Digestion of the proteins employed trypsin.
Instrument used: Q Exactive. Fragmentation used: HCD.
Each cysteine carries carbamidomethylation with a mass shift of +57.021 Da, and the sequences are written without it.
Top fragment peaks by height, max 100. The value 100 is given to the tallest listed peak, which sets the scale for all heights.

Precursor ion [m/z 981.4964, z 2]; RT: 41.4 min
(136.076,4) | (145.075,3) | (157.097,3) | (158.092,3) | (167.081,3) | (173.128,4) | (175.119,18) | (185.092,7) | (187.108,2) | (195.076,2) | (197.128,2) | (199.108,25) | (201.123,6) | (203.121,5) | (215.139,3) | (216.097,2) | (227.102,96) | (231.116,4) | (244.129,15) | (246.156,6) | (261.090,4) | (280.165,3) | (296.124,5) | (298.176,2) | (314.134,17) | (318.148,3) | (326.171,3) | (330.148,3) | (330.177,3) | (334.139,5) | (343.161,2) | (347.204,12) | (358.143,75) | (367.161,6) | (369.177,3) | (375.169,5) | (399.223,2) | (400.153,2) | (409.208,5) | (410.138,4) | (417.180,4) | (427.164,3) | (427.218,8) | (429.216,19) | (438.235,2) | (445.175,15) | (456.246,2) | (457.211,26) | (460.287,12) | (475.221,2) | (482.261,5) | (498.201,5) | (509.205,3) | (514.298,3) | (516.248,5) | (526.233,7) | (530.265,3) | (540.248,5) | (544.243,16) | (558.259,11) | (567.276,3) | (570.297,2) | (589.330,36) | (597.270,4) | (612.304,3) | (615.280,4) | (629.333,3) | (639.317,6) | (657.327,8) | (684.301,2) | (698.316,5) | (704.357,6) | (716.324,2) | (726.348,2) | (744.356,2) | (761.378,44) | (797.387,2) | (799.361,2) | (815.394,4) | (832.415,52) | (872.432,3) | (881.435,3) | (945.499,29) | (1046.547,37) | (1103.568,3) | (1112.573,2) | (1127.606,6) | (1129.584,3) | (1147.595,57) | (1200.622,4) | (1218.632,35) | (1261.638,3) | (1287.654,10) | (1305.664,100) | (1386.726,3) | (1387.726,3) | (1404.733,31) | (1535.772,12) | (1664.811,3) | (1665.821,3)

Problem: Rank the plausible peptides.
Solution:
- LSPEMVSATTLAGDEITAR [secure]

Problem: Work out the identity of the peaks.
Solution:
internal SP-28 157.097
y1-17 158.092
internal SP-18 167.081
a2 173.128
y1 175.119
internal SP 185.092
internal VS 187.108
internal TL-18 197.128
internal PE-28 199.108
b2 201.123
internal MV-28 203.121
internal TL 215.139
internal PE 227.102
internal MV 231.116
y2 246.156
internal EM 261.090
b3-18 280.165
internal SPE-18 296.124
b3 298.176
internal SPE 314.134
internal MVS 318.148
y3-17 330.177
y3 347.204
internal PEM 358.143
a4 399.223
b4-18 409.208
b4 427.218
internal SPEM 445.175
internal PEMV 457.211
y4 460.287
a5 530.265
b5-18 540.248
internal PEMVS 544.243
b5 558.259
y5 589.330
internal PEMVSA 615.280
a6 629.333
b6-18 639.317
b6 657.327
y6 704.357
b7-18 726.348
b7 744.356
y7 761.378
b8-18 797.387
b8 815.394
y8 832.415
y17-18^2 872.432
y17^2 881.435
y9 945.499
y10 1046.547
b11-18 1112.573
y11-18 1129.584
y11 1147.595
y12-18 1200.622
y12 1218.632
y13-18 1287.654
y13 1305.664
y14-18 1386.726
y14-18 isotope 1387.726
y14 1404.733
y15 1535.772
y16 1664.811
y16 isotope 1665.821

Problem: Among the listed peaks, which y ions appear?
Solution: y1, y2, y3, y4, y5, y6, y7, y8, y9, y10, y11, y12, y13, y14, y15, y16 and y17.

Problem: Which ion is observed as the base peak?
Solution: m/z 1305.664 represents y13, namely the last 13 residues (SATTLAGDEITAR), charge 1+.